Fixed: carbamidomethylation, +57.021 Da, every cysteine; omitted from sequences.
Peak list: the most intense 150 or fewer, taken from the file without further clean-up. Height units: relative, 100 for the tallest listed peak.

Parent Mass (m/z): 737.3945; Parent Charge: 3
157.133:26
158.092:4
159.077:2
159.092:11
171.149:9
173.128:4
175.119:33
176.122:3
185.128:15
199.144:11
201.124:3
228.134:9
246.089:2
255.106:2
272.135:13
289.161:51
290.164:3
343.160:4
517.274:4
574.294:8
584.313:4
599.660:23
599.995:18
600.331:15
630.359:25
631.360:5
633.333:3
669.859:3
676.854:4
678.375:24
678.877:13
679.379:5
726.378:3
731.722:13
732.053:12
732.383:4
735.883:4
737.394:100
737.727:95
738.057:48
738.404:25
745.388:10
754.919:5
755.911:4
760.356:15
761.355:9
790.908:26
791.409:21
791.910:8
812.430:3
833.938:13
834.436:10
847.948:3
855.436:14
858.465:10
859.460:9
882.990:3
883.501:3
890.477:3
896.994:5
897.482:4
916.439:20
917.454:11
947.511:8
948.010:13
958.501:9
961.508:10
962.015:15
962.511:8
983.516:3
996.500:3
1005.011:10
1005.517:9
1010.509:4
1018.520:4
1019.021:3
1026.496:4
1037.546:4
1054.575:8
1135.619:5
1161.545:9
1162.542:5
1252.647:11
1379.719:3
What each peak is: 175.119 y1, 289.161 y2, 517.274 y4, 630.359 y5, 745.388 y6, 858.465 y7, 678.375 y12++, 185.128 b2, 584.313 b6, 855.436 b8, 1026.496 b10, 676.854 b13++, 790.908 b15++, 896.994 b17++, 961.508 b18++, 1018.520 b19++, 158.092 y1-NH3, 272.135 y2-NH3, 1054.575 y9-NH3, 669.859 y12-NH3++, 833.938 y15-NH3++, 890.477 y16-NH3++, 947.511 y17-H2O++, 1005.011 y18-NH3++, 157.133 a2, 731.722 prec-NH3+++, 737.394 prec+++, 228.134 int(LN), 343.160 int(LND), 176.122 y1 M+1, 290.164 y2 M+1, 631.360 y5 M+1, 678.877 y12++ M+1, 679.379 y12++ M+2, 732.053 prec-NH3+++ M+1, 732.383 prec-NH3+++ M+2, 737.727 prec+++ M+1, 738.057 prec+++ M+2, 791.409 b15++ M+1, 791.910 b15++ M+2, 834.436 y15-NH3++ M+1, 948.010 y17-H2O++ M+1, 962.015 b18++ M+1, 962.511 b18++ M+2, 1005.517 y18-NH3++ M+1, 1019.021 b19++ M+1
Suggested sequence: ALNDLGRDNGIGRLDLVENR, 50%; alternatively ALNDLGRDNGIGRIDLVENR, 50%
Observed mass: 2209.162 Da

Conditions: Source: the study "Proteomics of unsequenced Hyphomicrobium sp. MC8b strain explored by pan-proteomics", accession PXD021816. The sample analysed here came from Hyphomicrobium sp. MC8b. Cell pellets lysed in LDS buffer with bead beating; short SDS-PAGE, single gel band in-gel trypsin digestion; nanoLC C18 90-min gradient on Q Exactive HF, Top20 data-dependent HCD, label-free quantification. Experimental condition: strain: MC8b; material: cells; medium: mineral minimal medium; time: exponential phase; genome: PRJEB40967. Enzyme used for proteolysis: trypsin. The mass spectrometer was Q Exactive HF.